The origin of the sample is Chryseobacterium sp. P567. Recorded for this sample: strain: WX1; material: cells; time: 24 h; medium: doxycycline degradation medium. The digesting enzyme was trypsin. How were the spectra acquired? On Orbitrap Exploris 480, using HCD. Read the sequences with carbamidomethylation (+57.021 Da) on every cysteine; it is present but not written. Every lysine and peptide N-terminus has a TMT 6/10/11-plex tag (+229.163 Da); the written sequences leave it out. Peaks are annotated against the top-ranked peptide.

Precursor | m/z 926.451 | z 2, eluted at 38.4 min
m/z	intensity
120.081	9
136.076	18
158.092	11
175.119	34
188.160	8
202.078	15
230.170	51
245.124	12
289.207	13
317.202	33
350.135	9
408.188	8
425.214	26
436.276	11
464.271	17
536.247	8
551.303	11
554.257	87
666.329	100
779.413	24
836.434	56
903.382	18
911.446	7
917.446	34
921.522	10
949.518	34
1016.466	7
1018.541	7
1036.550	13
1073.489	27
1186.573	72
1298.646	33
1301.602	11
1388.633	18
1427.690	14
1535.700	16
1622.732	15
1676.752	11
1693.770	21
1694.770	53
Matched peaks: y1 175.119; y3 425.214; y4 554.257; y7 903.382; y8 1016.466; y9 1073.489; y10 1186.573; y11 1301.602; y12 1388.633; y13 1535.700; b1 317.202; b2 464.271; b3 551.303; b4 666.329; b5 779.413; b6 836.434; b7 949.518; b8 1036.550; b10 1298.646; b11 1427.690; y1-NH3 158.092; y2-NH3 245.124; y3-NH3 408.188; y4-H2O 536.247; b8-H2O 1018.541; a1 289.207; a2 436.276; a7 921.522; precursor-H2O^2+ 917.446; internal FSD 350.135; immonium F 120.081; immonium Y 136.076; cleaved tag 230.170
Peptide call: SFSDLGISFDEYSR (confident)
Modified residues: only the fixed ones | Elemental formula: C80[13C]4H123N18[15N]O28 | Theoretical neutral mass: 1850.8889 Da | Cleavages seen: 11 of 13 | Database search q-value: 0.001 | Precursor neutral mass: 1850.887 Da